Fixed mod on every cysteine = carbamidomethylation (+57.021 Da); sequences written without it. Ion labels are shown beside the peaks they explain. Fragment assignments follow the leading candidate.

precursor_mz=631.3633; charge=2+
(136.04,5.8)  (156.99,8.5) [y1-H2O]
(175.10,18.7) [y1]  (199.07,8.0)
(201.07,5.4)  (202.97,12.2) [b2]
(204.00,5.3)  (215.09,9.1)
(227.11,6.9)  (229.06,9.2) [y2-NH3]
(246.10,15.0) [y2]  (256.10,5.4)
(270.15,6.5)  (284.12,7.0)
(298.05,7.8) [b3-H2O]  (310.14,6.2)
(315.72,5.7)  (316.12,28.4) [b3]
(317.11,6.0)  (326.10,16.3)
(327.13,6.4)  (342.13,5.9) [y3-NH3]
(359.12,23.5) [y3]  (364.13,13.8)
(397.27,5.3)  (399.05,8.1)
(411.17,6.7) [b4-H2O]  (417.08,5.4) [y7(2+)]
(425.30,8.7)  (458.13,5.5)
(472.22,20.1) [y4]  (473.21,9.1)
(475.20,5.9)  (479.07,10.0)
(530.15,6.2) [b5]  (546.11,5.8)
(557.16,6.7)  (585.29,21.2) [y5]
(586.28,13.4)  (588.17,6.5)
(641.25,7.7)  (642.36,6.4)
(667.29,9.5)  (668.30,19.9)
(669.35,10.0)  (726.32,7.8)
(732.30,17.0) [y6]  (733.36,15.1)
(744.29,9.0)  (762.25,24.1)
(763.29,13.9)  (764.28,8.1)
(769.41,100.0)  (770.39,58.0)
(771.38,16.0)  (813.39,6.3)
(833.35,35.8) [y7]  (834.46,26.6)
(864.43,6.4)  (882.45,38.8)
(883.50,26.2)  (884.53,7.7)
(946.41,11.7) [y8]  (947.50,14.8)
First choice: SDILTM(+15.99)LLLAR [99%]
PTMs: oxidation on M6
Molecular formula: C55H100N14O17S
Monoisotopic mass: 1260.7112 Da
Error: +0.7 ppm
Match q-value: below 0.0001
Protein: Cytochrome P450 (Tery_0181, Q11A02)
Organism: Trichodesmium erythraeum

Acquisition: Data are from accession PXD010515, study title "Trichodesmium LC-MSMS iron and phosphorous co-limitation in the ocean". Biological source: Trichodesmium erythraeum IMS101. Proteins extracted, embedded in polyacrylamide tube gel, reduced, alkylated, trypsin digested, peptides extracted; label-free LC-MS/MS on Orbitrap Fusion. Conditions of this sample: strain: IMS101. Protein cleavage by trypsin. The instrument was Orbitrap Fusion. MS2 resolution: low (0.5 m/z tolerance).